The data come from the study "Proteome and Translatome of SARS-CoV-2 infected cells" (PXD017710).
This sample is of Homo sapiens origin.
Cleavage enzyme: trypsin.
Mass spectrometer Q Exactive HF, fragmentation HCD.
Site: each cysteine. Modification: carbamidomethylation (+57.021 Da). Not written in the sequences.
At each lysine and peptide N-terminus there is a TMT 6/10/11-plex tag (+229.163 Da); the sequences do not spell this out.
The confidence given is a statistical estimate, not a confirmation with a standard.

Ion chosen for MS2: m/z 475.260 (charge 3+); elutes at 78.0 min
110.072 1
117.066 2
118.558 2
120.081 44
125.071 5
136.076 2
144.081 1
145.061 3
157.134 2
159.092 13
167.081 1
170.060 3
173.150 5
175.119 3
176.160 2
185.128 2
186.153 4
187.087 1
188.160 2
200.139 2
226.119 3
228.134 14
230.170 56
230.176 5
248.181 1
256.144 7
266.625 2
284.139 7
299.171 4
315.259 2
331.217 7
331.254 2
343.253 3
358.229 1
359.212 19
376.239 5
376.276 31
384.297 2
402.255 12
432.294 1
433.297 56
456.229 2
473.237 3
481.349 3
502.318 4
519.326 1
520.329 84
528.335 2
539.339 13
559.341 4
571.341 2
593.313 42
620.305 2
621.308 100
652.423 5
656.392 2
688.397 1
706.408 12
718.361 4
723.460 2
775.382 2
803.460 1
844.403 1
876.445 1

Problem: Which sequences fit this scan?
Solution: EDFPWSGK - 99%

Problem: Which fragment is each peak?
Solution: 117.066 [SG-CO internal] | 120.081 [Imm-F] | 145.061 [SG internal] | 159.092 [Imm-W] | 230.170 [tag ion] | 256.144 [PW-CO internal] | 284.139 [PW internal] | 331.217 [a1] | 359.212 [b1] | 376.276 [y1] | 433.297 [y2] | 456.229 [b2-H2O] | 502.318 [y3-H2O] | 520.329 [y3] | 593.313 [a3] | 621.308 [b3] | 688.397 [y4-H2O] | 706.408 [y4] | 718.361 [b4] | 803.460 [y5]

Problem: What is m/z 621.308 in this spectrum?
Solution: Ion b3 is the peak at m/z 621.308: the first 3 residues (EDF), charge 1+.

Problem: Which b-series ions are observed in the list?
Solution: b1, b3 and b4.

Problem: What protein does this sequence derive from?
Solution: ATP-dependent DNA helicase Q1 (RECQL, P46063), residues 71 to 78.